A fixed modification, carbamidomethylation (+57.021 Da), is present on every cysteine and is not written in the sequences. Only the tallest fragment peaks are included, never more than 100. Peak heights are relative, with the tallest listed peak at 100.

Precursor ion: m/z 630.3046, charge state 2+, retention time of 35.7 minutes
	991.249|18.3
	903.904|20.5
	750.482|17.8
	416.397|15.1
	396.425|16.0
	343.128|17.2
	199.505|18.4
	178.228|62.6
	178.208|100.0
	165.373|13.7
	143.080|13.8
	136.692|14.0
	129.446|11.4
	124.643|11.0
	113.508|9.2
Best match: AAASTDYYK(+114.04)R (prob. 60%) / none of these (prob. 40%)
Precursor neutral mass: 1258.595 Da
Peak labels: 143.080 b2

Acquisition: The biological material was derived from Homo sapiens. Experimental condition: strain: HEK293T; material: cells; genotype: mysterin ATPase mutant (K2426A/K2775A) overexpression; extract: K-ε-GG ubiquitin remnant peptide enrichment. Proteins were digested with trypsin. Which instrument and fragmentation? Orbitrap Fusion Lumos and HCD.